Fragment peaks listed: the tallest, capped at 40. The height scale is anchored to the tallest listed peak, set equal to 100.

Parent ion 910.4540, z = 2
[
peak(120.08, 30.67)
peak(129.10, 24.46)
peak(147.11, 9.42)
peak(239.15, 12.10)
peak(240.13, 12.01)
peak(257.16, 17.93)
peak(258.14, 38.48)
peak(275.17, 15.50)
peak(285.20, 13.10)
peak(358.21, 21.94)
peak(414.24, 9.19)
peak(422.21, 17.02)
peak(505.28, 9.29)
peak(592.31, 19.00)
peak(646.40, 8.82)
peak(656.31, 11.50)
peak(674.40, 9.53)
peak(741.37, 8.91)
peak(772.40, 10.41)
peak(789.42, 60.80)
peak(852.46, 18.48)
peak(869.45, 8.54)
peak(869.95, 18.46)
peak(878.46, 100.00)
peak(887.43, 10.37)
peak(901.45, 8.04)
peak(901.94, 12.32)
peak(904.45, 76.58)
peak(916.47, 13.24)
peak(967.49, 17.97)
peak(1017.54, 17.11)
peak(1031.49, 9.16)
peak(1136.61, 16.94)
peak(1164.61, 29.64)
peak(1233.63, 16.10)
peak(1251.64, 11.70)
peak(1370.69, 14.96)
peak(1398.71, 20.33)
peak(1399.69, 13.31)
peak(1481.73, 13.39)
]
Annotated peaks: y1 = 147.11 | y2 = 275.17 | y3 = 422.21 | y5 = 656.31 | y7 = 916.47 | y8 = 1031.49 | b2 = 285.20 | b3 = 414.24 | b5 = 674.40 | b6 = 789.42 | b7 = 904.45 | b8 = 1017.54 | b9 = 1164.61 | b10 = 1251.64 | b11 = 1398.71 | y1-18 = 129.10 | y2-18 = 257.16 | y2-17 = 258.14 | y3-64 = 358.21 | y4-64 = 505.28 | y5-64 = 592.31 | y7-64 = 852.46 | y8-64 = 967.49 | b6-17 = 772.40 | b7-17 = 887.43 | b10-18 = 1233.63 | a5 = 646.40 | a9 = 1136.61 | prec-64(2+) = 878.46 | prec-18(2+) = 901.45 | prec-17(2+) = 901.94 | immonium F = 120.08
Best match: RKEFLDDLFSFM[+15.9949]QK
Chance of being right: 0.99
Other possibilities: none
Formula: C83H126N20O24S
Calculated monoisotopic mass: 1818.8975 Da
Precursor mass error: -2.2 ppm
Share of listed intensity explained: 87%

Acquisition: Biological source: Homo sapiens. The digestion used trypsin. Fragmented using HCD.